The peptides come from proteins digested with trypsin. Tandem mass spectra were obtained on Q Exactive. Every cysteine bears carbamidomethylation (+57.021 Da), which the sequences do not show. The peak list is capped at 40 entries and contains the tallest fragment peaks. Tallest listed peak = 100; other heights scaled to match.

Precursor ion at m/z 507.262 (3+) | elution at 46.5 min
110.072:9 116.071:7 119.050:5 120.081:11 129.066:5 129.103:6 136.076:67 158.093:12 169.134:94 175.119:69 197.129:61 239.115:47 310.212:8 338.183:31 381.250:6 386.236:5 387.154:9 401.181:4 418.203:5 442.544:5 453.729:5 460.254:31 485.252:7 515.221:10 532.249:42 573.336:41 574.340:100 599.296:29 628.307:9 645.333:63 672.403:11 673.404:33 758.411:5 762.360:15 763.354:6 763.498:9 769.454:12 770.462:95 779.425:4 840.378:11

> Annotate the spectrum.
  175.119 y1
  418.203 y3
  532.249 y4
  645.333 y5
  758.411 y6
  239.115 b2
  338.183 b3
  485.252 b4
  599.296 b5
  762.360 b6
  158.093 y1-NH3
  401.181 y3-NH3
  515.221 y4-NH3
  628.307 y5-NH3
  110.072 immonium H
  120.081 immonium F
  136.076 immonium Y

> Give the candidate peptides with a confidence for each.
- THVFNYLLNNER - 0.99
Likely co-fragmented peptide: AGIPVIAVDR/2 at m/z 505.81, with b2 129.066, y4 460.254, y5 573.336, y6 672.403, y7 769.454